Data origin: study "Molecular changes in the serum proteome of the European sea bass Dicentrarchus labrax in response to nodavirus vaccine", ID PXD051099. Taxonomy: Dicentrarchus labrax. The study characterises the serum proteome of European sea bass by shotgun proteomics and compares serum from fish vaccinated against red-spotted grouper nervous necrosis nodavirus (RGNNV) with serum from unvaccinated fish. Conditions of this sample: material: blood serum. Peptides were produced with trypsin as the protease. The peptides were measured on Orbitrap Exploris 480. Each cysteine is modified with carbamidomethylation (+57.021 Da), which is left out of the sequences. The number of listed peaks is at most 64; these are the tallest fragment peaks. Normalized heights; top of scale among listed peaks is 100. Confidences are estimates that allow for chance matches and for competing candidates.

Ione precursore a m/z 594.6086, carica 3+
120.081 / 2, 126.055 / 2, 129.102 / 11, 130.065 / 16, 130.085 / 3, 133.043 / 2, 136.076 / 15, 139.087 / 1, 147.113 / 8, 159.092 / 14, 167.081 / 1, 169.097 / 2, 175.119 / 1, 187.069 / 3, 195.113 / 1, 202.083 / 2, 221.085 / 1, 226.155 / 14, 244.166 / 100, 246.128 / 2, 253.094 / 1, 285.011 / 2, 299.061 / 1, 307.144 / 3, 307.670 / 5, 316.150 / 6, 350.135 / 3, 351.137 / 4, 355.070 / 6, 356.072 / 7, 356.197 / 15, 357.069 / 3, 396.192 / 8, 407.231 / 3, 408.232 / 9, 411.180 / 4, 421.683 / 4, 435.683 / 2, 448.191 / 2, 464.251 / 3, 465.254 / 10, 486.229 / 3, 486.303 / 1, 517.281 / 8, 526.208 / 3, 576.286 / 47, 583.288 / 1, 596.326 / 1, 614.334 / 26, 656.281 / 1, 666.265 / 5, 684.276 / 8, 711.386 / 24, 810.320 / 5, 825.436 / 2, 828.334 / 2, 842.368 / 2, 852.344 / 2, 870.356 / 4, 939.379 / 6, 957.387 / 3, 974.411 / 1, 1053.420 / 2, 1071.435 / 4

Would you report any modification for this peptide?
No modifications to list.

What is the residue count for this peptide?
Length: 15 residues.

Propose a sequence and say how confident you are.
- CLHDGTWSNPPPLCK, 99%

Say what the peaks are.
y(1) +K 147.113, y(2) +C 307.144, y(4) +PL 517.281, y(5) +P 614.334, y(5)++ 307.670, y(6) +P 711.386, y(6)++ 356.197, y(7) +N 825.436, b(3) +CLH 411.180, b(4) +D 526.208, b(6) +GT 684.276, b(7) +W 870.356, b(7)++ 435.683, b(8) +S 957.387, b(9) +N 1071.435, y(1)-H2O 129.102, y(1)-NH3 130.085, b(6)-H2O 666.265, b(7)-H2O 852.344, b(8)-H2O 939.379, b(9)-H2O 1053.420, a(1) 133.043, a(2) 246.128, a(6) 656.281, imm(W) 159.092

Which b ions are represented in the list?
b3, b4, b6, b7, b8 and b9.

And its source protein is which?
Beta-2-glycoprotein 1 (LOC127354283, A0A8C4HII0), residues 127 to 141.

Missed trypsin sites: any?
No missed sites.

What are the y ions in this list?
y1, y2, y4, y5, y6 and y7.